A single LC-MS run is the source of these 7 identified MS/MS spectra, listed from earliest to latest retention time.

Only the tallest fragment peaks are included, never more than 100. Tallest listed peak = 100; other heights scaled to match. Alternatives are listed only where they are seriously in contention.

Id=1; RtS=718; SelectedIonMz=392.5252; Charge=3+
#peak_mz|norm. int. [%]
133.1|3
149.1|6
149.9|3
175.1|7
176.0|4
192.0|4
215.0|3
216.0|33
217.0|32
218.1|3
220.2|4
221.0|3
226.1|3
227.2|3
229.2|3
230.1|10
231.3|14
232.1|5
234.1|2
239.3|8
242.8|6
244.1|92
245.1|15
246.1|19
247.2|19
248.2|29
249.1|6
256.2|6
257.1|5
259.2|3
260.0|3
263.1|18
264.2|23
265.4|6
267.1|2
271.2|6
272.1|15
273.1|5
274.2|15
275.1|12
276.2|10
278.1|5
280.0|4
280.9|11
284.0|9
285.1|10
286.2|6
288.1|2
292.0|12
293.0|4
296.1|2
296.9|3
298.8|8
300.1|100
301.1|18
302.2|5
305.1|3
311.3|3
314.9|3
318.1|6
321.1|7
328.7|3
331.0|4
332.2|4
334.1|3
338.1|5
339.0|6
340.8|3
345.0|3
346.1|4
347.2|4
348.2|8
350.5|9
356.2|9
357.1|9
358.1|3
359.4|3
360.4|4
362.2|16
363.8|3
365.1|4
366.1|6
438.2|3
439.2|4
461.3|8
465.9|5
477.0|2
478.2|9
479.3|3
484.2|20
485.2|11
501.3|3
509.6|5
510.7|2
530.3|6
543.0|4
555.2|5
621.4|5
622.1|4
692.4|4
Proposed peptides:
1) (tmt)-AC(cam)C(cam)ATHAR (prob. 90%)
Mods: a TMT 6/10/11-plex tag on the N-terminus, carbamidomethylation on C2 and carbamidomethylation on C3
Explained intensity: 7%
Cleavages seen: 5 of 7
Protein: Histidinol dehydrogenase (PECAL_1P14150, A0A8J2S6Y6)
Residues whose order the peaks leave open: A1-C2, T5-H6
Explained peaks: 175.1 (y1), 239.3 (y6^3), 246.1 (y2), 461.3 (b2), 484.2 (y4), 555.2 (y5)

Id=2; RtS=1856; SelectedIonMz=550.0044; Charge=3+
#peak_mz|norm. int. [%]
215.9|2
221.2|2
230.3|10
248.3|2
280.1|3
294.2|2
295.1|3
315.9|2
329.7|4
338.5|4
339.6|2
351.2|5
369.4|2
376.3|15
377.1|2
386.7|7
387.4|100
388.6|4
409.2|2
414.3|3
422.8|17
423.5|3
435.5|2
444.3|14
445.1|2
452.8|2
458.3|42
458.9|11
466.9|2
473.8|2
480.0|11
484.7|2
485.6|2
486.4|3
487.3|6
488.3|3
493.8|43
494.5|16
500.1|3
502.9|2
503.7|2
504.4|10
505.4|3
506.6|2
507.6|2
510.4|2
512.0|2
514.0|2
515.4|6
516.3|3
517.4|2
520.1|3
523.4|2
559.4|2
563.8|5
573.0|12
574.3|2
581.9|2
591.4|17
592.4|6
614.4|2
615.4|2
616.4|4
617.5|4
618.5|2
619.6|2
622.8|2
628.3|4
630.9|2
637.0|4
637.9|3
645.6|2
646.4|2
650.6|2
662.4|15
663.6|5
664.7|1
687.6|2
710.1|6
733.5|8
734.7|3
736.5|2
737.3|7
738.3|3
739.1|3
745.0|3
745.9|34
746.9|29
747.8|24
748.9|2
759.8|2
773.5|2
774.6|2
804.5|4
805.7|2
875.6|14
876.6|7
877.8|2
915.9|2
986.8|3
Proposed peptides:
1) (tmt)-K(tmt)ADAAAASQK(tmt) (prob. 99%)
Mods: a TMT 6/10/11-plex tag on the N-terminus, a TMT 6/10/11-plex tag on K1 and a TMT 6/10/11-plex tag on K10
Explained intensity: 49%
Cleavages seen: 7 of 9
Residues whose order the peaks leave open: K1-D3
Explained peaks: 376.3 (y1), 377.1 (y1 13C), 387.4 (b3^2), 422.8 (b4^2), 458.3 (b5^2), 493.8 (b6^2), 504.4 (y2), 505.4 (y2 13C), 573.0 (b8^2), 591.4 (y3), 592.4 (y3 13C), 637.0 (b9^2), 662.4 (y4), 663.6 (y4 13C), 733.5 (y5), 734.7 (y5 13C), 773.5 (b3), 804.5 (y6), 805.7 (y6 13C), 875.6 (y7), 876.6 (y7 13C)

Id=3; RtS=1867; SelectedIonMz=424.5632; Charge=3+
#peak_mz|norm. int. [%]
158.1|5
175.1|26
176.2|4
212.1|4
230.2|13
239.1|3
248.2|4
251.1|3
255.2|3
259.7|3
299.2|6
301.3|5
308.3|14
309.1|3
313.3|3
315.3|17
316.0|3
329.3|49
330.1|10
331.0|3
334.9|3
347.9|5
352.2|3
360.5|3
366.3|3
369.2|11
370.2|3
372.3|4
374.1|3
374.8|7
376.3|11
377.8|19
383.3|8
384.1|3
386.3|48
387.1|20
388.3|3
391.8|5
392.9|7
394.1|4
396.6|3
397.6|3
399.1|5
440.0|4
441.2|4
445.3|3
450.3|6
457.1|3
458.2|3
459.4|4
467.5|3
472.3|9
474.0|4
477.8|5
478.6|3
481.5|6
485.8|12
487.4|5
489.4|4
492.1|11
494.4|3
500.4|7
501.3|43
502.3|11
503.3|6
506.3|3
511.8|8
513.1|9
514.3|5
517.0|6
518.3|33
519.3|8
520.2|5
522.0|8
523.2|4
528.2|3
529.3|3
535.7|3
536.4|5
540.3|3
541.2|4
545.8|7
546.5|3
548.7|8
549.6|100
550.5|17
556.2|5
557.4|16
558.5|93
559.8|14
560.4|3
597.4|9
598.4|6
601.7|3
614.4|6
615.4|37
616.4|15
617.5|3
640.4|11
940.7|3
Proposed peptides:
1) (tmt)-VGDRPPMDR (prob. 98%)
Mods: a TMT 6/10/11-plex tag on the N-terminus
Explained intensity: 47%
Cleavages seen: 6 of 8
Protein: C3H1-type domain-containing protein (PECAL_6P03740, A0A8J2SZT3)
Residues whose order the peaks leave open: G2-D3, P6-M7
Explained peaks: 175.1 (y1), 301.3 (a1), 308.3 (y5^2), 315.3 (y8^3), 329.3 (b1 or b4^2), 377.8 (b5^2), 386.3 (b2 or y6^2), 472.3 (y8^2), 492.1 (b7^2), 501.3 (b3), 502.3 (b3 13C), 518.3 (y4), 519.3 (y4 13C), 549.6 (b8^2), 597.4 (y5-H2O), 615.4 (y5), 616.4 (y5 13C), 640.4 (b4-NH3)

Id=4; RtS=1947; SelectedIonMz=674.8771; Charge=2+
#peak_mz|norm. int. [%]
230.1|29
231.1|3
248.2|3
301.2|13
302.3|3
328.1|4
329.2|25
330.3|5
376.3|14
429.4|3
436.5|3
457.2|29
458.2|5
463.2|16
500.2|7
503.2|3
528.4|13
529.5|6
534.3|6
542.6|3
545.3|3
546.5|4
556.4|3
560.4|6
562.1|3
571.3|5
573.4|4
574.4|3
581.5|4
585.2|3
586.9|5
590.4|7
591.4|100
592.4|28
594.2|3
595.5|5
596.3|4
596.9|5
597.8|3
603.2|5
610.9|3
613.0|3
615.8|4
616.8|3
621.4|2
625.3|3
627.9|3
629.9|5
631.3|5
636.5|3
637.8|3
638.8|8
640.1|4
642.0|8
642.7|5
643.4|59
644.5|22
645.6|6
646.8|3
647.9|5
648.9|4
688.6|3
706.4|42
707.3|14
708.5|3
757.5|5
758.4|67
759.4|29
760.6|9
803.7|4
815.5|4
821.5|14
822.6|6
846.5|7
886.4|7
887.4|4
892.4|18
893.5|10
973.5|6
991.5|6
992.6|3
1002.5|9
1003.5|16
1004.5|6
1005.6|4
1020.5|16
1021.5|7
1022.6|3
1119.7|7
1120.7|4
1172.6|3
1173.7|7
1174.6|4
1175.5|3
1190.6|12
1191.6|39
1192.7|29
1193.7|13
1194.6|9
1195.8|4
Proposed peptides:
1) (tmt)-VQADDGASK(tmt) (prob. 99%)
Mods: a TMT 6/10/11-plex tag on the N-terminus and a TMT 6/10/11-plex tag on K9
Explained intensity: 61%
Cleavages seen: 8 of 8
Protein: Calmodulin (PECAL_4P27440, A0A8J2SQT3)
Residues whose order the peaks leave open: none
Explained peaks: 301.2 (a1), 329.2 (b1), 376.3 (y1), 429.4 (a2), 457.2 (b2), 458.2 (b2 13C), 463.2 (y2), 528.4 (b3), 529.5 (b3 13C), 534.3 (y3), 573.4 (y4-H2O), 591.4 (y4), 592.4 (y4 13C), 625.3 (b4-H2O), 643.4 (b4), 644.5 (b4 13C), 706.4 (y5), 707.3 (y5 13C), 758.4 (b5), 759.4 (b5 13C), 815.5 (b6), 821.5 (y6), 822.6 (y6 13C), 886.4 (b7), 887.4 (b7 13C), 892.4 (y7), 893.5 (y7 13C), 973.5 (b8), 1002.5 (y8-H2O), 1003.5 (y8-NH3), 1004.5 (y8-NH3 13C), 1020.5 (y8), 1021.5 (y8 13C)

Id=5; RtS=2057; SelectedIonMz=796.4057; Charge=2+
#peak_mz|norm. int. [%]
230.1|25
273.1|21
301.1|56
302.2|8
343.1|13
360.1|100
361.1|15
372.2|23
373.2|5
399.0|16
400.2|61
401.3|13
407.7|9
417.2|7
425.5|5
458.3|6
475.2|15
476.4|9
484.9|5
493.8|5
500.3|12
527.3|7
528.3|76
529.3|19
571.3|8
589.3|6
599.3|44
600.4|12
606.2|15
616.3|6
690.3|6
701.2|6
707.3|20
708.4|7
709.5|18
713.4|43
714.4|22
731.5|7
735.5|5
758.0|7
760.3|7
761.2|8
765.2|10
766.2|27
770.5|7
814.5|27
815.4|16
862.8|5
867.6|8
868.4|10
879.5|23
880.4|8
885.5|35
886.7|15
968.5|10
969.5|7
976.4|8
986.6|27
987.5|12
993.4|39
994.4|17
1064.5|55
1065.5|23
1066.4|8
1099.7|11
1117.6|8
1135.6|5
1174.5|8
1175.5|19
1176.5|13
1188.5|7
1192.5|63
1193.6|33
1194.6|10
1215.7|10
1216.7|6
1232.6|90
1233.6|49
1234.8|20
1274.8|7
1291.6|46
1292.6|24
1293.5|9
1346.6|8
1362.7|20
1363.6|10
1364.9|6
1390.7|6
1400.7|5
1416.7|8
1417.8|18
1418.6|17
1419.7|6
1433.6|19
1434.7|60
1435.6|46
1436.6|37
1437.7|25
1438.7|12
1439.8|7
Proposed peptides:
1) (tmt)-AVQANTATMDNAR (prob. 99%)
Mods: a TMT 6/10/11-plex tag on the N-terminus
Explained intensity: 71%
Cleavages seen: 12 of 12
Protein: Uncharacterized protein (PCAL00307_LOCUS11446, A0A7S3ZW58)
Residues whose order the peaks leave open: none
Explained peaks: 273.1 (a1), 301.1 (b1), 343.1 (y3-NH3), 360.1 (y3), 361.1 (y3 13C), 372.2 (a2), 400.2 (b2), 401.3 (b2 13C), 458.3 (y4-NH3), 475.2 (y4), 500.3 (a3), 528.3 (b3), 529.3 (b3 13C), 571.3 (a4), 589.3 (y5-NH3), 599.3 (b4), 600.4 (b4 13C), 606.2 (y5), 690.3 (y6-NH3), 707.3 (y6), 708.4 (y6 13C), 713.4 (b5), 714.4 (b5 13C), 760.3 (y7-H2O), 814.5 (b6), 815.4 (b6 13C), 868.4 (b7-NH3), 879.5 (y8), 880.4 (y8 13C), 885.5 (b7), 886.7 (b7 13C), 968.5 (b8-H2O), 976.4 (y9-NH3), 986.6 (b8), 987.5 (b8 13C), 993.4 (y9), 994.4 (y9 13C), 1064.5 (y10), 1065.5 (y10 13C), 1117.6 (b9), 1174.5 (y11-H2O), 1175.5 (y11-NH3), 1176.5 (y11-NH3 13C), 1192.5 (y11), 1193.6 (y11 13C), 1215.7 (b10-NH3), 1216.7 (b10-NH3 13C), 1232.6 (b10), 1233.6 (b10 13C), 1291.6 (y12), 1292.6 (y12 13C), 1346.6 (b11), 1400.7 (b12-NH3), 1417.8 (b12), 1418.6 (b12 13C)

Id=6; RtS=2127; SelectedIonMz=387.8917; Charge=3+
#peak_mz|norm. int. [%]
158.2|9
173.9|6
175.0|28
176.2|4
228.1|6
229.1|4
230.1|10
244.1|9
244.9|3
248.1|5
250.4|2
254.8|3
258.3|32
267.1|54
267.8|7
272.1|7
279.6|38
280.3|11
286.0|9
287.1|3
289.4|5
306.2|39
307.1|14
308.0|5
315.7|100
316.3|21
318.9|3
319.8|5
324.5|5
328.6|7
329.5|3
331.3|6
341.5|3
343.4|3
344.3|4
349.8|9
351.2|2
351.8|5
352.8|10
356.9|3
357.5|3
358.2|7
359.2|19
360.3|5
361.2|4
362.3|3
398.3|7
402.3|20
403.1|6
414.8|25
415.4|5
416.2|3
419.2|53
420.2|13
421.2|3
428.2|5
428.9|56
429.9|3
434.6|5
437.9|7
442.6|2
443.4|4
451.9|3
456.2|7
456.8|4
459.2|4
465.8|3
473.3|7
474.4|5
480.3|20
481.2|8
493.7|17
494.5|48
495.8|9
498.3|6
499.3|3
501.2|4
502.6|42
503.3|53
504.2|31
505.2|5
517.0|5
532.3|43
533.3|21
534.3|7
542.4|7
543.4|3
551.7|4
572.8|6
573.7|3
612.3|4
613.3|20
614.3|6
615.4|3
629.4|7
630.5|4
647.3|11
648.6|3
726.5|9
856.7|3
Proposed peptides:
1) (tmt)-ERDIIMR (prob. 99%)
Mods: a TMT 6/10/11-plex tag on the N-terminus
Explained intensity: 46%
Cleavages seen: 6 of 6
Protein: RNA helicase (PECAL_3P18410, A0A8J2SPN6)
Residues whose order the peaks leave open: none
Explained peaks: 175.0 (y1), 258.3 (b2^2), 267.1 (y4^2), 306.2 (y2), 315.7 (b3^2), 359.2 (b1), 360.3 (b1 13C), 402.3 (y6^2 or y3-NH3), 419.2 (y3), 420.2 (y3 13C), 428.9 (b5^2), 494.5 (b6^2), 498.3 (b2-NH3), 532.3 (y4), 612.3 (b3-H2O), 613.3 (b3-NH3), 614.3 (b3-NH3 13C), 647.3 (y5)

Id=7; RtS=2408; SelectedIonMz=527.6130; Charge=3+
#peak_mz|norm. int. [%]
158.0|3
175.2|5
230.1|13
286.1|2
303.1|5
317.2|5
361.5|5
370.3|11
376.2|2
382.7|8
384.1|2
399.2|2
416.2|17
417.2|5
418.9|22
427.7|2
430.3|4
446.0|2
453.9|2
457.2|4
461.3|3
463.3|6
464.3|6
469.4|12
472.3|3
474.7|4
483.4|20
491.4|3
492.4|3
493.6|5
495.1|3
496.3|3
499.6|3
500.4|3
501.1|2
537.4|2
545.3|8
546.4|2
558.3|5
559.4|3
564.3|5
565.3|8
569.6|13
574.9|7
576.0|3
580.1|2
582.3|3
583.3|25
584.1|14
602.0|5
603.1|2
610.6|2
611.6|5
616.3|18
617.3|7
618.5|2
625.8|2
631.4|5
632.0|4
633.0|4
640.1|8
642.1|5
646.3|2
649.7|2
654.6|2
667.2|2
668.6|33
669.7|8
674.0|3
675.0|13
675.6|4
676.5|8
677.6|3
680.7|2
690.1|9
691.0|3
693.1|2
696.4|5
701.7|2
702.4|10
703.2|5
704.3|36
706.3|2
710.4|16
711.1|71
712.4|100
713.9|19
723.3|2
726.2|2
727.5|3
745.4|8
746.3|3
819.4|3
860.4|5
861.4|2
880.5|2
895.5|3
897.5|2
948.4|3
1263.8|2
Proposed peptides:
1) (tmt)-SFTRDEAELGAR (prob. 99%)
Mods: a TMT 6/10/11-plex tag on the N-terminus
Explained intensity: 31%
Cleavages seen: 10 of 11
Protein: TLC domain-containing protein (PECAL_4P19120, A0A8J2SQ01)
Residues whose order the peaks leave open: F2-T3
Explained peaks: 175.2 (y1), 303.1 (y3), 317.2 (b1), 399.2 (y4-NH3), 416.2 (y4), 417.2 (y4 13C), 418.9 (b5^2), 483.4 (b6^2), 537.4 (a3), 545.3 (y5), 546.4 (y5 13C), 565.3 (b3), 583.3 (b8^2), 616.3 (y6), 617.3 (y6 13C), 668.6 (b10^2), 704.3 (b11^2), 745.4 (y7), 746.3 (y7 13C), 819.4 (b5-NH3), 860.4 (y8), 861.4 (y8 13C)

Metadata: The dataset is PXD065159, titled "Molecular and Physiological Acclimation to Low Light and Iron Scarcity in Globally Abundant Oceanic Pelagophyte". The analysed material came from Pelagomonas calceolata. The study examines how the marine pelagophyte Pelagomonas calceolata acclimates to combined iron and light limitation. Cultures grown at high or low light and iron replete, deplete, or iron-resupplied were sampled at day and night for TMT-labelled proteomics, pooled into five TMT 10-plex sets with internal reference channels and fractionated by high-pH chromatography. The sample: strain: CCMP1756; material: cells; medium: Aquil synthetic seawater; mixed conditions: iron replete, deplete and resupply at high and low light, day and night, plus pooled reference; fraction: 3. Proteolytic enzyme: trypsin. For these measurements the instrument was LTQ Orbitrap Velos and fragmentation was done by CID. MS2 resolution: low (0.5 m/z tolerance).